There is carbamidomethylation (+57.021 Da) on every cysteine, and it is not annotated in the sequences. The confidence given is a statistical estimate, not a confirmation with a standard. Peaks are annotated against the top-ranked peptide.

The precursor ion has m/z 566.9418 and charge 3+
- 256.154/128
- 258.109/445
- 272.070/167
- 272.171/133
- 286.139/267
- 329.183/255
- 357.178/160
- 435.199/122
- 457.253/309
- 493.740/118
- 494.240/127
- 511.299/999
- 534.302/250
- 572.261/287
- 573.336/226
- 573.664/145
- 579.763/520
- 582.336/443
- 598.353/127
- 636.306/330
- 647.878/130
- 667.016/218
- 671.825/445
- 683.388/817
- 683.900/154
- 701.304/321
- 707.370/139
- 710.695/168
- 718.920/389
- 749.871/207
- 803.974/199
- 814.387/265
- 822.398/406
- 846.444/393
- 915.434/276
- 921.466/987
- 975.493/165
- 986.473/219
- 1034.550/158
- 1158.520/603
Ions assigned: y3 = 435.199, y4 = 572.261, y5 = 701.304, y6 = 814.387, y7 = 915.434, y8 = 986.473, y8 2+ = 493.740, y10 = 1158.520, y10 2+ = 579.763, y11 2+ = 636.306, y12 2+ = 671.825, y14 2+ = 749.871, b3 = 258.109, b4 = 357.178, a4 = 329.183, internal EGV = 286.139, y8 2+ isotope = 494.240
Peptide candidates:
  AEGVALGDATLEHMER (almost certain)
Modified residues: none; Chemical formula: C70H115N21O26S; Mass error: -0.4 ppm; Backbone bonds with an ion: 11 of 15; Precursor neutral mass: 1697.804 Da; Residues whose order the peaks leave open: A1-E2, G7-D8, M14-R16
Further peaks fit a co-eluting peptide: VLVDNFGIEK, charge 2, m/z 567.31; its peaks: y6 = 707.370, y7 = 822.398, y8 = 921.466, y9 = 1034.550

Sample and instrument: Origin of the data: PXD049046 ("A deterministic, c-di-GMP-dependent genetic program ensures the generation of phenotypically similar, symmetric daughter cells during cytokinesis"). The sample was taken from Myxococcus xanthus. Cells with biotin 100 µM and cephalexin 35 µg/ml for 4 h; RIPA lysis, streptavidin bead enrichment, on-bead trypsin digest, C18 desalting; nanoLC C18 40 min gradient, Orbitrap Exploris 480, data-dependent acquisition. Sample conditions: material: cells; treatment: biotin 100 µM and cephalexin 35 µg/ml; time: 4 h; medium: 1% CTT liquid medium; extract: streptavidin enrichment of biotinylated proteins, on-bead tryptic digest. Cleaved with trypsin. MS2 spectra: HCD, acquired on Orbitrap Exploris 480.